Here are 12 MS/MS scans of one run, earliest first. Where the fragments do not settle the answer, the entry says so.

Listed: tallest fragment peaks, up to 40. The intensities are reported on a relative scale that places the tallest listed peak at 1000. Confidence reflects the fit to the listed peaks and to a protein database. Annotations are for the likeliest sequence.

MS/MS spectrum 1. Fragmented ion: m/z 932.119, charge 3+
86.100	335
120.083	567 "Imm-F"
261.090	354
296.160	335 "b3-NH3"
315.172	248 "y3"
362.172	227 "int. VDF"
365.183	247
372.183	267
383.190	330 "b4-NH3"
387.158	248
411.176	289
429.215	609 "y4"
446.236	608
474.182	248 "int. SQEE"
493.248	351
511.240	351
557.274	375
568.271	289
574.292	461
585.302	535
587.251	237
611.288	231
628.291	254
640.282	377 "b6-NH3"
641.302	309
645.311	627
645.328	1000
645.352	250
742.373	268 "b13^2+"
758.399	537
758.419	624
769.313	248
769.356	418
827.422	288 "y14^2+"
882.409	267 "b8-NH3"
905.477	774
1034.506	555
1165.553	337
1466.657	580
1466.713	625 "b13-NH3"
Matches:
1. QALSQEEIQNKVDFM[+15.9949]EFLAKNN[-17.0265]AK (20%)
2. QALSQEEIQNKVDFM[+15.9949]EFLAKN[-17.0265]NAK (10%)

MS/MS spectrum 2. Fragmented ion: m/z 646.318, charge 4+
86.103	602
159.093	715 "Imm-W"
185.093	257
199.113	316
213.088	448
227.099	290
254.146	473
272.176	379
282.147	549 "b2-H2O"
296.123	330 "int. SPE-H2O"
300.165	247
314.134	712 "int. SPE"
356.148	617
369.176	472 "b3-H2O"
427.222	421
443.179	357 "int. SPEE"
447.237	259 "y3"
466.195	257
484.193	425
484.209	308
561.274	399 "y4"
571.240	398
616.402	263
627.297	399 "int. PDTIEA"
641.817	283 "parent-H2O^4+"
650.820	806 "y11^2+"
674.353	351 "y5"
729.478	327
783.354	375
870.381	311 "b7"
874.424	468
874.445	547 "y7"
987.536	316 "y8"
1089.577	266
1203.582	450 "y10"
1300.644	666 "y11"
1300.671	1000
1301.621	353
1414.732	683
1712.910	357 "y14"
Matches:
1. [+57.0215]-ELSPEEQWLLPDTIEAINHYK (30%)
2. E[+57.0215]LSPEEQWLLPDTIEAINHYK (10%)

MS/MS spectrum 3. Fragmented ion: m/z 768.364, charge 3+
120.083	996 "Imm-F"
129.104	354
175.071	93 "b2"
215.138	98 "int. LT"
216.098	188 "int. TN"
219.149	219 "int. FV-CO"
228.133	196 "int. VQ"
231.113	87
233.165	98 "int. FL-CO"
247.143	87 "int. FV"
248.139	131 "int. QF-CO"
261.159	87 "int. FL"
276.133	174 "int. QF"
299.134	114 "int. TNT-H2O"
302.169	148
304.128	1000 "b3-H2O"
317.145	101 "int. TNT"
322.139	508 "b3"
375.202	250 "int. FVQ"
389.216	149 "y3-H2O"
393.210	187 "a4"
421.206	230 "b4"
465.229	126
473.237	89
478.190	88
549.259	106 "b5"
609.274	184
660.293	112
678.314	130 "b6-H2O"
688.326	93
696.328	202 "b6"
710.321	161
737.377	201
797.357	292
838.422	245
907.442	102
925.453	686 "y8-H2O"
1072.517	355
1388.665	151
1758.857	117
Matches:
1. SSFVQFLTNTFSTGSYQLM[+15.9949]K isolated at M+1 (50%)

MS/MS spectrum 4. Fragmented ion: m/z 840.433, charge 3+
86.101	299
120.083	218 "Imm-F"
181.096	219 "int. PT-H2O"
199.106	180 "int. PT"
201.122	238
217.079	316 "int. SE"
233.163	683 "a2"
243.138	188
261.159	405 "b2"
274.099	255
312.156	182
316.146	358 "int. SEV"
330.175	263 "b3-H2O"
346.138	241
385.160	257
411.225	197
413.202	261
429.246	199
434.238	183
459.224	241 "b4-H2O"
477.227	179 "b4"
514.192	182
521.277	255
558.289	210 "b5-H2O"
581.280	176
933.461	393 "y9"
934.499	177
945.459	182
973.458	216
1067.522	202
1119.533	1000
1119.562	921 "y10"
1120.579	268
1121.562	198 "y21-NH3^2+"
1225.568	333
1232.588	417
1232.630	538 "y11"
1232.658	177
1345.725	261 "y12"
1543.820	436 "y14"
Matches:
1. LFSEVIESAPTILWN[-17.0265]GPLGVHEK (20%)
2. LFSEVIESAPTIIWN[-17.0265]GPLGVHEK (20%)

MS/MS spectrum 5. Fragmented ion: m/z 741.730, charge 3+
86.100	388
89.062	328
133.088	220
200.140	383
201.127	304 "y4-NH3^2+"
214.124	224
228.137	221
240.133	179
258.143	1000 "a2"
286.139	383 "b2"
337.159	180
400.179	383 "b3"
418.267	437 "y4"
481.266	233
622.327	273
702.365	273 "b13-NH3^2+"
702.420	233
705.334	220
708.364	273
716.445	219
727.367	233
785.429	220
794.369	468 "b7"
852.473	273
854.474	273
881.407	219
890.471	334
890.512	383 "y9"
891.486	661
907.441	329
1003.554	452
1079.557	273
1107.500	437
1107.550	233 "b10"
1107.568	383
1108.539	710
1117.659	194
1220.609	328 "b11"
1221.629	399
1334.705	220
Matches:
1. [+57.0215]-DLNLSGHIAEILSSNAISALK (35%)

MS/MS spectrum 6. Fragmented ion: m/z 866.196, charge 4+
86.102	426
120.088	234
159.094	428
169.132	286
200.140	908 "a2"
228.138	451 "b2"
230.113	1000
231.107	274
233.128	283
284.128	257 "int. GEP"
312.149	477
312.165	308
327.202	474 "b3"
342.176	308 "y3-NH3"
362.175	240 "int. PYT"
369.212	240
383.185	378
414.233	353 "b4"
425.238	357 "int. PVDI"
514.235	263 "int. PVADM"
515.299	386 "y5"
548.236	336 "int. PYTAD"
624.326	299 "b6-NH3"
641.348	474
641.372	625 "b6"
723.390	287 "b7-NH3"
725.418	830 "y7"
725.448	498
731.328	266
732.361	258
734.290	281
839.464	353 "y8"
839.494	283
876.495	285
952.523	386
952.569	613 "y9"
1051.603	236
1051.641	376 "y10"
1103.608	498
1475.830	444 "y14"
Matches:
1. [+57.0215]-GIVSNIVPVADMPYTADGEPVDIVLNPLGVPSR (40%)

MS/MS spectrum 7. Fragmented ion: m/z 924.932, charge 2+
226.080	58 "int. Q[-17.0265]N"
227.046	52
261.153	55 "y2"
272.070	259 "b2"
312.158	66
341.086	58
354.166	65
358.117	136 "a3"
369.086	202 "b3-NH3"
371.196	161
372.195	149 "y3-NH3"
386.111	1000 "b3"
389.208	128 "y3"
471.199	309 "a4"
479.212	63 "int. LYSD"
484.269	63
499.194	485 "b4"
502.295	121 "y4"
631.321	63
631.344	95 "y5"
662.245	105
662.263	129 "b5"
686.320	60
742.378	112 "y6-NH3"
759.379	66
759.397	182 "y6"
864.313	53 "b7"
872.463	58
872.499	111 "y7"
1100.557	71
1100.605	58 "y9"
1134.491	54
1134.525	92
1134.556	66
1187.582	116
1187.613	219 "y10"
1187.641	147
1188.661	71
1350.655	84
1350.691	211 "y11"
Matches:
1. C[+57.0215]Q[-17.0265]NLYSDLIQEIQNK (50%)
2. C[+57.0215]QN[-17.0265]LYSDLIQEIQNK (25%)

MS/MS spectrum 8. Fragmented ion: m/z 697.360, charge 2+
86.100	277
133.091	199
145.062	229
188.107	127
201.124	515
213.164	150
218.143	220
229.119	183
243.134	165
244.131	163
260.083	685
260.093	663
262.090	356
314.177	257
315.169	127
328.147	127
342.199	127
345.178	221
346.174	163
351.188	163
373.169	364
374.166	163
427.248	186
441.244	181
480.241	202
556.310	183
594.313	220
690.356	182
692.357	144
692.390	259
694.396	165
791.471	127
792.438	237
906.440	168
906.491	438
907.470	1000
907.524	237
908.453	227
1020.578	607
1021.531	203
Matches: unknown

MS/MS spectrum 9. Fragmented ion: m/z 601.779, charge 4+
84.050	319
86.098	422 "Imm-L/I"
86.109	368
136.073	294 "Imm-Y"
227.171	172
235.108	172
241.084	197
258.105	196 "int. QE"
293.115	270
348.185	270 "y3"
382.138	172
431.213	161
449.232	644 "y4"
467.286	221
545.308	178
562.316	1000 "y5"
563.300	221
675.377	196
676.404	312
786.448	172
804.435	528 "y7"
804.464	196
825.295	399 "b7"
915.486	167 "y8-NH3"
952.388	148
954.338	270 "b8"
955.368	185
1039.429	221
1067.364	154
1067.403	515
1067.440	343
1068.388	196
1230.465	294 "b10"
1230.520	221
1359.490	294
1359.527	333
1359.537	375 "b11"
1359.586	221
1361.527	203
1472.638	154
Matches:
1. N[+0.9840]DDNIDHEIYELQEILTNSK (45%)
2. NDDN[+0.9840]IDHEIYELQEILTNSK (40%)

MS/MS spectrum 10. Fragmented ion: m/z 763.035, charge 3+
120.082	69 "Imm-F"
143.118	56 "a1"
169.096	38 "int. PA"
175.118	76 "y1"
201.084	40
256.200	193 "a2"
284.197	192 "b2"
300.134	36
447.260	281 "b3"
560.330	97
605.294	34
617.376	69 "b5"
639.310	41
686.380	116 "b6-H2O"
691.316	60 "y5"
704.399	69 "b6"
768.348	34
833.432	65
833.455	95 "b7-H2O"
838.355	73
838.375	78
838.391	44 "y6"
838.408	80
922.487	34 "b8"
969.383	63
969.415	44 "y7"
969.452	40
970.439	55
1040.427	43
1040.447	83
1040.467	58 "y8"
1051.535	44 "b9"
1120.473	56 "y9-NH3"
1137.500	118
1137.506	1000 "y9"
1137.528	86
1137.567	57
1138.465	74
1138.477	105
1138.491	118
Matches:
1. [+57.0215]-IIYLGSFAEVPAMFNTWDR (70%)

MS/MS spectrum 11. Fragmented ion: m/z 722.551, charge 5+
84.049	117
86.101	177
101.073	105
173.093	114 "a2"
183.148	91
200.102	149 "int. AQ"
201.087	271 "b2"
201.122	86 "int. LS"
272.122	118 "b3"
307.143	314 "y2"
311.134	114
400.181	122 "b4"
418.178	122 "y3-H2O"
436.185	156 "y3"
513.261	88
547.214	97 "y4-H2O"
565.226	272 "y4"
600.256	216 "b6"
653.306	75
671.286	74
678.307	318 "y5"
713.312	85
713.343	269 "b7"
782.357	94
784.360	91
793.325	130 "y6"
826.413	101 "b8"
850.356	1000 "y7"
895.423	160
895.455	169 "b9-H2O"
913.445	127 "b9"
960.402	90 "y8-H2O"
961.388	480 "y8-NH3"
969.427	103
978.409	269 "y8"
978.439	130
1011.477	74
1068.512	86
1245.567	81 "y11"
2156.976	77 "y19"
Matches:
1. AEAQAEILSLAQQVANNFHSIQGPIQGDLEEC[+57.0215]K (40%)

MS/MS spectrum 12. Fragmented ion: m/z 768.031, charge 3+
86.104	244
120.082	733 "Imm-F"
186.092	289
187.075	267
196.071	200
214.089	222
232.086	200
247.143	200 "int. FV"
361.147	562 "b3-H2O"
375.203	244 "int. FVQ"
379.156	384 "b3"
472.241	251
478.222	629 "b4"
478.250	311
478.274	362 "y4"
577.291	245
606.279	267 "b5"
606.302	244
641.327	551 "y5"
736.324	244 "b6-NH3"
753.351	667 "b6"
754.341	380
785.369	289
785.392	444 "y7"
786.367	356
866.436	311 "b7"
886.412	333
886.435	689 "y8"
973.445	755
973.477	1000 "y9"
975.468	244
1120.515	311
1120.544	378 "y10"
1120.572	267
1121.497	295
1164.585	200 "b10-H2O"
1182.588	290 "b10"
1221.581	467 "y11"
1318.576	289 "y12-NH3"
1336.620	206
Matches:
1. [+57.0215]-SSFVQFLTNTFSTGSYSLMK (60%)

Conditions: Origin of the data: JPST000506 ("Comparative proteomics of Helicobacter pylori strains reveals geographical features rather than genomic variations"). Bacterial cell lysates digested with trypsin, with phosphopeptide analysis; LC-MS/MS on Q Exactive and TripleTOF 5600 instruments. Conditions of this sample: organism: Helicobacter pylori. The sample was digested using trypsin.